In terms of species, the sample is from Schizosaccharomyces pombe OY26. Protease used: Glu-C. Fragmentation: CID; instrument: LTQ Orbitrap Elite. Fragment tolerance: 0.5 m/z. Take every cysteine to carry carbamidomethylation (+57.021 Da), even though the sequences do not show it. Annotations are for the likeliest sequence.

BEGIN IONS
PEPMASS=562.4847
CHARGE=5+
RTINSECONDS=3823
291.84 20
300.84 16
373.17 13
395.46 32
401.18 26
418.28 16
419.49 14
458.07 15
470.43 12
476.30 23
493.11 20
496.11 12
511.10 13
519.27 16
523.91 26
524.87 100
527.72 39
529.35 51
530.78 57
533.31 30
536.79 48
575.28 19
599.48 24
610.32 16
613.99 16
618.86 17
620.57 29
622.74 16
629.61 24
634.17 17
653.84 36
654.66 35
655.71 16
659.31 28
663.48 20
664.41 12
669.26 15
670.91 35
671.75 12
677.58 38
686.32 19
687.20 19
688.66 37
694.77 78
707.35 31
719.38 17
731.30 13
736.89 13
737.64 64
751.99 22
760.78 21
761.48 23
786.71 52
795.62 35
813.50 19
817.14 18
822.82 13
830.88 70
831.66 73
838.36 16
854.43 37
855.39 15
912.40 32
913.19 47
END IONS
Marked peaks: 830.88 -> b15++; 530.78 -> b14+++; 529.35 -> b4; 854.43 -> y7; 670.91 -> y17+++; 795.62 -> b14++; 912.40 -> b16++ or b8; 401.18 -> b3; 751.99 -> b13++; 686.32 -> b12++; 813.50 -> y14++; 719.38 -> y12++; 300.84 -> b5++; 855.39 -> y7 M+1; 373.17 -> a3
Peptide call: RIMKAQALRDTSMSAYMSSRKTFE, secure, 99%
Modified residues: none
Molecular formula: C118H198N36O37S3
Calculated mass: 2807.3881 Da
Precursor error: -0.3 ppm
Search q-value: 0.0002
Source protein: Heat shock protein 90 homolog (swo1, P41887)
Position in protein: 587-610
Neutral mass: 2807.387 Da
Order taken from the database: R1-M3, Q6-A7, L8-D10, T11-S12, Y16-M17, S18-E24